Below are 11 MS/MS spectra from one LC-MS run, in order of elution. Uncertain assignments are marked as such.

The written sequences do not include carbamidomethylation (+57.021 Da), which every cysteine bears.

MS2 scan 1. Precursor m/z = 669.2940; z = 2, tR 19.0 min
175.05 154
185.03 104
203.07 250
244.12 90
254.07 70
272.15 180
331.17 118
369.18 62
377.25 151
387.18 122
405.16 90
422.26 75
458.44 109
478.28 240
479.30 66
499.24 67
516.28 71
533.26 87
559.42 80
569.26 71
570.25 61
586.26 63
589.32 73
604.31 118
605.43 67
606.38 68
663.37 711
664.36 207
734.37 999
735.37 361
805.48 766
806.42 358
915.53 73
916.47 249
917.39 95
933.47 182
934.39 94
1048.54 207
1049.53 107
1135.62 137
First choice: DSSDQAAGQTTEK - confident, 99%
Precursor error: -0.6 ppm | Explained intensity: 91% | Bonds covered: 9 of 12 | Precursor neutral mass: 1336.573 Da
Fragment ions:
- a2, 175.05
- b2-H2O, 185.03
- b2, 203.07
- b3-H2O, 272.15
- y3, 377.25
- b4-H2O, 387.18
- b4, 405.16
- y9-H2O²⁺, 458.44
- y4, 478.28
- y4 isotope, 479.30
- b5-NH3, 516.28
- b5, 533.26
- y11-H2O²⁺, 559.42
- b6-H2O, 586.26
- y5-NH3, 589.32
- b6, 604.31
- y5, 606.38
- y6, 663.37
- y6 isotope, 664.36
- y7, 734.37
- y7 isotope, 735.37
- y8, 805.48
- y8 isotope, 806.42
- y9-H2O, 915.53
- y9-NH3, 916.47
- y9-NH3 isotope, 917.39
- y9, 933.47
- y9 isotope, 934.39
- y10, 1048.54
- y10 isotope, 1049.53
- y11, 1135.62

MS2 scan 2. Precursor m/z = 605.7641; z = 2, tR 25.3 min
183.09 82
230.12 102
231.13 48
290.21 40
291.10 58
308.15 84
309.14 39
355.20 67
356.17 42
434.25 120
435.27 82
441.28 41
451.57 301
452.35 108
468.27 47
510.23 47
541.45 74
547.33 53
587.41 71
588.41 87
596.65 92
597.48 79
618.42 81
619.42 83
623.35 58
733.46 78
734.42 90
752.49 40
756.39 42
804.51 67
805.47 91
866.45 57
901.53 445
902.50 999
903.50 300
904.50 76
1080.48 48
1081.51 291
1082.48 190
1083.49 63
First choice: TDQNEIM(ox)GMR - possible, 55%; TDQNEIMGM(ox)R - unlikely, 35%
The doubt is over which residue is modified.
Precursor neutral mass: 1209.514 Da
Fragment ions for the leading candidate:
- b4-H2O, 441.28
- y4, 510.23
- b5, 588.41
- p-H2O²⁺, 596.65
- y5, 623.35
- y6-H2O, 734.42
- y6, 752.49
- y7, 866.45

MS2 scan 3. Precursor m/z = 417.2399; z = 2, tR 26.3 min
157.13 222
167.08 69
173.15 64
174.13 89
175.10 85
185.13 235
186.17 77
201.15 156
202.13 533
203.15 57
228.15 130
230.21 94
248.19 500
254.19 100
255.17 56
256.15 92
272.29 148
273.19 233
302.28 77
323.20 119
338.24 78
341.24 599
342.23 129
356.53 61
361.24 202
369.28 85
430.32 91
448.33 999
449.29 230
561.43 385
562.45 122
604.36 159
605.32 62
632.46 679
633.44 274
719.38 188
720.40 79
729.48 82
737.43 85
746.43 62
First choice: SNAISLTK - confident, 99%
Precursor error: -0.2 ppm | Explained intensity: 64% | Bonds covered: 6 of 7 | Precursor neutral mass: 832.465 Da
Fragment ions:
- a2, 174.13
- b2-NH3, 185.13
- b2, 202.13
- y2-H2O, 230.21
- y2, 248.19
- b3-NH3, 256.15
- b3, 273.19
- y3, 361.24
- b4-NH3, 369.28
- y4-H2O, 430.32
- y4, 448.33
- y4 isotope, 449.29
- y5, 561.43
- y5 isotope, 562.45
- y6, 632.46
- y6 isotope, 633.44
- y7-NH3, 729.48
- y7, 746.43

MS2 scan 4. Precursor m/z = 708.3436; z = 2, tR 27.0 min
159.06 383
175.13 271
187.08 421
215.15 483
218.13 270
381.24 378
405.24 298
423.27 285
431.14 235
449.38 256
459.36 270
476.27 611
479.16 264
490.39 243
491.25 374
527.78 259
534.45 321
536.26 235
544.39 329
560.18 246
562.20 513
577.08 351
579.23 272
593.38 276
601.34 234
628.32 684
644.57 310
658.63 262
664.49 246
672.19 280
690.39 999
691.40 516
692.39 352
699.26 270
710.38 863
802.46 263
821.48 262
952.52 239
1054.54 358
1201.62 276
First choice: VDFSEQPHELSK - confident, 99%
Precursor error: -0.1 ppm | Explained intensity: 35% | Bonds covered: 5 of 11 | Precursor neutral mass: 1414.673 Da
Fragment ions:
- a2, 187.08
- b2, 215.15
- b4-H2O, 431.14
- b4, 449.38
- y4-NH3, 459.36
- y4, 476.27
- y9²⁺, 527.78
- b5-H2O, 560.18
- y10²⁺, 601.34
- p-H2O²⁺, 699.26
- y6, 710.38
- y7-NH3, 821.48
- y9, 1054.54
- y10, 1201.62

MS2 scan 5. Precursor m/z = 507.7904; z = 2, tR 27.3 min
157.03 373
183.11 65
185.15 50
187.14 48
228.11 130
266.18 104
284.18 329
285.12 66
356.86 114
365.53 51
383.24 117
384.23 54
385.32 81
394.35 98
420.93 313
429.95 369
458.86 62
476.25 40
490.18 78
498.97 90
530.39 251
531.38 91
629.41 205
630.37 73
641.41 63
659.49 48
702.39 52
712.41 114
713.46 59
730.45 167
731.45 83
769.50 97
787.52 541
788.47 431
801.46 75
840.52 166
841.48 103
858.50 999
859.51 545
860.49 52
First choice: GVAGTVFVHK - confident, 99%
Precursor error: +0.4 ppm | Explained intensity: 80% | Bonds covered: 7 of 9 | Precursor neutral mass: 1013.566 Da
Fragment ions:
- b2, 157.03
- b3, 228.11
- y2-H2O, 266.18
- y2, 284.18
- y6-H2O²⁺, 356.86
- y3, 383.24
- y7-H2O²⁺, 385.32
- y7²⁺, 394.35
- y8-H2O²⁺, 420.93
- y8²⁺, 429.95
- p-H2O²⁺, 498.97
- y4, 530.39
- y4 isotope, 531.38
- y5, 629.41
- y5 isotope, 630.37
- y6-H2O, 712.41
- y6, 730.45
- b8, 731.45
- y7-H2O, 769.50
- y7, 787.52
- y8-H2O or a9, 840.52
- y8, 858.50
- y8 isotope, 859.51

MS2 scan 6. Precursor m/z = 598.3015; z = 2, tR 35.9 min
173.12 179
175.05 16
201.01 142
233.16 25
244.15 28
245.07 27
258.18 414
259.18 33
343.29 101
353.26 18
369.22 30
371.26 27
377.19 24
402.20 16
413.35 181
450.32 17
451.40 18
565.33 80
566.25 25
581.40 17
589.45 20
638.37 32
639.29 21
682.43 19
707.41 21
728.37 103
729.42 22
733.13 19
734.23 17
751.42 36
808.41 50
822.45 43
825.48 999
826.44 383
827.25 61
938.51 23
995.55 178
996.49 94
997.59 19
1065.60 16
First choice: SLGLPYGMAMR - confident, 99%
Precursor error: -0.4 ppm | Explained intensity: 85% | Bonds covered: 6 of 10 | Precursor neutral mass: 1194.588 Da
Fragment ions:
- a2, 173.12
- b2, 201.01
- b3, 258.18
- a4, 343.29
- b4-H2O, 353.26
- b4, 371.26
- y3, 377.19
- y7²⁺, 413.35
- b5-H2O, 450.32
- y5, 565.33
- y5 isotope, 566.25
- y6, 728.37
- y6 isotope, 729.42
- y7-NH3, 808.41
- y7, 825.48
- y7 isotope, 826.44
- y8, 938.51
- y9, 995.55
- y9 isotope, 996.49

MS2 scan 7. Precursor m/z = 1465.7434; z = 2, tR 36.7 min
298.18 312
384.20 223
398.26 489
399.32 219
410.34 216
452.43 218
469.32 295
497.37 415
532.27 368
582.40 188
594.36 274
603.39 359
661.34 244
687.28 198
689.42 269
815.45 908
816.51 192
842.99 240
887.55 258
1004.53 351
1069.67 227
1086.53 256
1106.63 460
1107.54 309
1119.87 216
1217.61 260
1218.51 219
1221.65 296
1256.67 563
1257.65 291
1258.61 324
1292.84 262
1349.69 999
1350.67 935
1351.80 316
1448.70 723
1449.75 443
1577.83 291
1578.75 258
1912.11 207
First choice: VIVGGAPVTPEYAVEVGADGYAPDAGSAAVK - probable, 90%
Precursor error: +0.5 ppm | Explained intensity: 62% | Bonds covered: 12 of 30 | Precursor neutral mass: 2929.472 Da
Fragment ions:
- a5, 398.26
- a6, 469.32
- b6, 497.37
- y6, 532.27
- b7, 594.36
- y7, 603.39
- y9, 815.45
- y9 isotope, 816.51
- y12, 1106.63
- y12 isotope, 1107.54
- y23²⁺, 1119.87
- y25²⁺, 1217.61
- y13, 1221.65
- y14, 1292.84
- y15, 1349.69
- y15 isotope, 1350.67
- y16, 1448.70
- y16 isotope, 1449.75
- y17, 1577.83
- y17 isotope, 1578.75

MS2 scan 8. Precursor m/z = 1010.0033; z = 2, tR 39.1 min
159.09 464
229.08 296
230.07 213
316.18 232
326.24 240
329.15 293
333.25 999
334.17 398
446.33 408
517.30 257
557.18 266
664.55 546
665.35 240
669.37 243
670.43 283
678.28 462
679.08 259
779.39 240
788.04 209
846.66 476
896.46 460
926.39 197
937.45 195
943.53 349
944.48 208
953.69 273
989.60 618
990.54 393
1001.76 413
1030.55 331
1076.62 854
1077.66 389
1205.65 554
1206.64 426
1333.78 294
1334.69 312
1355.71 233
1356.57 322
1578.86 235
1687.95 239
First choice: IDVNDEKESPLDFALWK - confident, 99%
Precursor error: -3.8 ppm | Explained intensity: 72% | Bonds covered: 13 of 16 | Precursor neutral mass: 2017.992 Da
Fragment ions:
- imm(W), 159.09
- b2, 229.08
- y2-NH3, 316.18
- y2, 333.25
- y3, 446.33
- y4, 517.30
- b5, 557.18
- y5, 664.55
- y5 isotope, 665.35
- b6-NH3, 669.37
- b12²⁺, 678.28
- y6, 779.39
- y14²⁺, 846.66
- b8-NH3, 926.39
- b8, 943.53
- b8 isotope, 944.48
- y16²⁺, 953.69
- y8, 989.60
- y8 isotope, 990.54
- b9, 1030.55
- y9, 1076.62
- y9 isotope, 1077.66
- y10, 1205.65
- y10 isotope, 1206.64
- y11, 1333.78
- b12, 1355.71

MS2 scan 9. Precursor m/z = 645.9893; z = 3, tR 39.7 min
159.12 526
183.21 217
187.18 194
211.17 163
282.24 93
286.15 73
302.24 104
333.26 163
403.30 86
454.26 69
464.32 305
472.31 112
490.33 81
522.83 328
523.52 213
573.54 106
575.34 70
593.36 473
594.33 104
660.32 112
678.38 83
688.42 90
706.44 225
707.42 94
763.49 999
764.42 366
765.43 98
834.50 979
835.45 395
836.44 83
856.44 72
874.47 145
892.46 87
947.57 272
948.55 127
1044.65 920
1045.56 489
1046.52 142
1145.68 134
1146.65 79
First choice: SVDTSMGLTPLAGLEMGTR - confident, 99%
Precursor error: +1.0 ppm | Explained intensity: 87% | Bonds covered: 14 of 18 | Precursor neutral mass: 1934.946 Da
Fragment ions:
- a2, 159.12
- b2, 187.18
- b3, 302.24
- y3, 333.26
- b4, 403.30
- y4, 464.32
- b5-H2O, 472.31
- b5, 490.33
- y10²⁺, 522.83
- y11²⁺, 573.54
- y5-H2O, 575.34
- y5, 593.36
- y5 isotope, 594.33
- b7-H2O, 660.32
- b7, 678.38
- y6-H2O, 688.42
- y6, 706.44
- y6 isotope, 707.42
- y7, 763.49
- y7 isotope, 764.42
- y8, 834.50
- y8 isotope, 835.45
- b9-H2O, 874.47
- b9, 892.46
- y9, 947.57
- y9 isotope, 948.55
- y10, 1044.65
- y10 isotope, 1045.56
- y11, 1145.68
- y11 isotope, 1146.65

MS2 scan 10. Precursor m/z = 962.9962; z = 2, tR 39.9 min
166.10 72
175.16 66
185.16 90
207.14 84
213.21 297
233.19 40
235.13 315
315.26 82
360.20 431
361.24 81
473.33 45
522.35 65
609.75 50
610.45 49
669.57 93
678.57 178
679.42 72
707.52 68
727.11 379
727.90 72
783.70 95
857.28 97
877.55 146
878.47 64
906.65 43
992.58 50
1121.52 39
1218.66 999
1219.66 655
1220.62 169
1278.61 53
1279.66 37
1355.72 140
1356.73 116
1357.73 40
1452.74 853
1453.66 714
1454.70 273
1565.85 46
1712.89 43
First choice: IVFLPHPEDLIETMDR - confident, 99%
Precursor error: +0.7 ppm | Explained intensity: 81% | Bonds covered: 11 of 15 | Precursor neutral mass: 1923.978 Da
Fragment ions:
- y1, 175.16
- a2, 185.16
- b2, 213.21
- b3, 360.20
- b3 isotope, 361.24
- b4, 473.33
- y4, 522.35
- y10²⁺, 609.75
- y11-H2O²⁺, 669.57
- y11²⁺, 678.57
- b6, 707.52
- y12²⁺, 727.11
- y13²⁺, 783.70
- y14²⁺, 857.28
- y7, 877.55
- y7 isotope, 878.47
- y15²⁺, 906.65
- y8, 992.58
- y9, 1121.52
- y10, 1218.66
- y10 isotope, 1219.66
- y11, 1355.72
- y11 isotope, 1356.73
- y12, 1452.74
- y12 isotope, 1453.66
- y13, 1565.85
- y14, 1712.89

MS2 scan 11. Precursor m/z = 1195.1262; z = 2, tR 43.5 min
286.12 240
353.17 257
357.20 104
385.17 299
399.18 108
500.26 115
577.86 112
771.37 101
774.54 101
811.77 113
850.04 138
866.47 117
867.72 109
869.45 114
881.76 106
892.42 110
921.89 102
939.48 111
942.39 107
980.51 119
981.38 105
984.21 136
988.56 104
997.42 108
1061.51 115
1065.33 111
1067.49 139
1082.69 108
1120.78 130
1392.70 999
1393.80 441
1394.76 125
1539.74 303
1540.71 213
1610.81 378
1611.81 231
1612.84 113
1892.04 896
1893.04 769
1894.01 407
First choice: ADVVLPALAFPEVSGTFVNTEGR - probable, 90%
Precursor error: +2.2 ppm | Explained intensity: 60% | Bonds covered: 8 of 22 | Precursor neutral mass: 2388.238 Da
Fragment ions:
- b3, 286.12
- a4, 357.20
- b4, 385.17
- y9, 980.51
- y10, 1067.49
- y13, 1392.70
- y13 isotope, 1393.80
- y14, 1539.74
- y14 isotope, 1540.71
- y15, 1610.81
- y15 isotope, 1611.81
- y18, 1892.04
- y18 isotope, 1893.04

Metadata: Conditions of this sample: organism: enrichment culture (Acetobacterium wieringae and Comamonas sp.); material: cells; medium: H2/bicarbonate minimal medium; treatment: isoprene; time: 10 days. The enzyme used for digestion was trypsin. Spectra were acquired by HCD fragmentation; the instrument was Orbitrap Fusion Lumos. The fragment scans are low resolution (about ±0.5 m/z).